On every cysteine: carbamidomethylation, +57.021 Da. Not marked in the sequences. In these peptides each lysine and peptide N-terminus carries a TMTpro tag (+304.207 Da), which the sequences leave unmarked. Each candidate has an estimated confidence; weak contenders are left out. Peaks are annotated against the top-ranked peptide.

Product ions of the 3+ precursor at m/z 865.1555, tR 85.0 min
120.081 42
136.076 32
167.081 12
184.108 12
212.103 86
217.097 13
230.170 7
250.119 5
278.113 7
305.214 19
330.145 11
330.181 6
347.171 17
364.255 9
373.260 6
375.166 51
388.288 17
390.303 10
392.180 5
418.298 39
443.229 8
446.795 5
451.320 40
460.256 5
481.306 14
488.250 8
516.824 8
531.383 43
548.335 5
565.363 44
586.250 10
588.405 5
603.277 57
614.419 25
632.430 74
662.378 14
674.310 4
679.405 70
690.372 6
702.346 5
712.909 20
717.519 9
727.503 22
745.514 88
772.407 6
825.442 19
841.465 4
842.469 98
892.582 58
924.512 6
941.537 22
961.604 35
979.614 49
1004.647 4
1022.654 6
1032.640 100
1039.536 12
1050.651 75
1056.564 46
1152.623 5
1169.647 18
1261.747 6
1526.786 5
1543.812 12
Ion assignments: y1 +K = 451.320; y2 +N = 565.363; y3 +N = 679.405; y4 +Y = 842.469; y5 +V = 941.537; y6 +D = 1056.564; y7 +L = 1169.647; y10 +PNY = 1543.812; y10^2 = 772.407; b1 +L = 418.298; b2 +I = 531.383; b3 +T = 632.430; b4 +I = 745.514; b5 +F = 892.582; b6 +S = 979.614; b7 +A = 1050.651; b9 +PN = 1261.747; y2-NH3 = 548.335; y3-NH3 = 662.378; y4-NH3 = 825.442; y5-NH3 = 924.512; y6-NH3 = 1039.536; y7-NH3 = 1152.623; y10-NH3 = 1526.786; b3-H2O = 614.419; b4-H2O = 727.503; b6-H2O = 961.604; b7-H2O = 1032.640; a1 = 390.303; a4 = 717.519; a7 = 1022.654; internal PN-CO = 184.108; internal PN = 212.103; internal NY-CO = 250.119; internal NY = 278.113; internal PNY = 375.166; internal YLD = 392.180; internal PNYL = 488.250; internal PNYLD = 603.277; internal PNYLDV = 702.346; imm F = 120.081; imm Y = 136.076; intact tag = 305.214
Candidates:
- LITIFSAPNYLDVYNNK: firm
Theoretical neutral mass: 2592.4449 Da
Error: -0.1 ppm
Share of listed intensity explained: 88%
Cleavage: one end was not made by the enzyme
Stretches of unproven order: P8-N9

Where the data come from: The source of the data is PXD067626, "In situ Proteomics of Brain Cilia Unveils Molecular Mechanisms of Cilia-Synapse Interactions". Sampled organism(s): Mus musculus. Proximity biotinylation with an Arl13b-TurboID knock-in mouse was used to map the proteome of primary cilia in brain and compare it with kidney cilia. Streptavidin-enriched biotinylated proteins from TurboID and control tissues were quantified by multiplexed TMTpro proteomics after high-pH fractionation. Streptavidin bead enrichment of biotinylated proteins, on-bead trypsin digestion, TMTpro labelling, pooling, high-pH reversed-phase fractionation (6 or 12 fractions); nanoLC on Accucore C18 with FAIMS on Orbitrap Exploris 480 or Ascend, HCD MS2. Sample conditions: extract: streptavidin-enriched biotinylated proteins; fraction: fraction 11. Peptides were produced with trypsin as the protease. The method of fragmentation was HCD.